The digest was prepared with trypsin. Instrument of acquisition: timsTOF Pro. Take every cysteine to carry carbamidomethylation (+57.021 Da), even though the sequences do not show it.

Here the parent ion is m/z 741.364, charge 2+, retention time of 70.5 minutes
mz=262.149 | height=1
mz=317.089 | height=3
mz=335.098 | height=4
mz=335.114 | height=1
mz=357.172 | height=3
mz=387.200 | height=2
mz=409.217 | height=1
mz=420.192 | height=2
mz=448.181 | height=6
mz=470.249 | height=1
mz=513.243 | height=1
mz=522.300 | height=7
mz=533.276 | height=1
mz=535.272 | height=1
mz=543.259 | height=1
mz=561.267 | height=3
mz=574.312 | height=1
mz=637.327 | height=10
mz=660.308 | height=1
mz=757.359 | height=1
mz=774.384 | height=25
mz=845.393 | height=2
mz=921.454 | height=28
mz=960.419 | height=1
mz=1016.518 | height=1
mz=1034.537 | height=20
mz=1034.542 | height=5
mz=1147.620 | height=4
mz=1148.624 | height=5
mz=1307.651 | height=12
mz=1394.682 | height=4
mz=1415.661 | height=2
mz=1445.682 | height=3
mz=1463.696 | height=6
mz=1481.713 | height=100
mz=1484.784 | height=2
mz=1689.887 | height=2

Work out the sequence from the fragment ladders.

Neutral precursor mass: 1480.713 Da, from m/z 741.364 at charge 2+.

Take water plus a proton (19.018) as the start and read the y series from the C-terminus:
y2 262.149: +243.131 = a gap that fits D + K, or R + S (order open)
y3 409.217: +147.068 = F
y4 522.300: +113.083 = L/I
y5 637.327: +115.027 = D
y6 774.384: +137.057 = H
y7 921.454: +147.070 = F
y8 1034.542: +113.088 = L/I
y9 1147.620: +113.078 = L/I
y10 1307.651: +160.031 = C(+57.02)
y11 1394.682: +87.031 = S
The gap from the last y ion to the whole peptide (MH+) is 87.04, which corresponds to S

The b ladder begins at 1.007 (a proton) and is read from the N-terminus:
b(n) 335.098: +334.091 = a gap (residues unknown)
b(n) 448.181: +113.083 = L/I
b(n) 561.267: +113.086 = L/I
b(n) 845.393: +284.126 = a gap that fits F + H (order open)
b(n) 960.419: +115.026 = D

The steps fix SSCLLFHDLF(243.131 Da), where a mass stands for residues that they leave open. Leu and Ile weigh the same, so both are written L.

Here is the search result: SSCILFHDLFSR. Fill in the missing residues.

- SR: calculated 243.133, observed 243.131
Calculated mass 1480.713 Da; observed 1480.713 Da.

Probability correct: 99%
Peak identities: 262.149 y2, 317.089 b3-18, 335.098 b3, 409.217 y3, 420.192 a4, 448.181 b4, 513.243 LFHD internal, 522.300 y4, 533.276 a5, 543.259 b5-18, 561.267 b5, 574.312 y9^2, 637.327 y5, 757.359 y6-17, 774.384 y6, 845.393 b7, 921.454 y7, 960.419 b8, 1016.518 y8-18, 1034.542 y8, 1147.620 y9, 1148.624 y9+i, 1307.651 y10, 1394.682 y11, 1481.713 precursor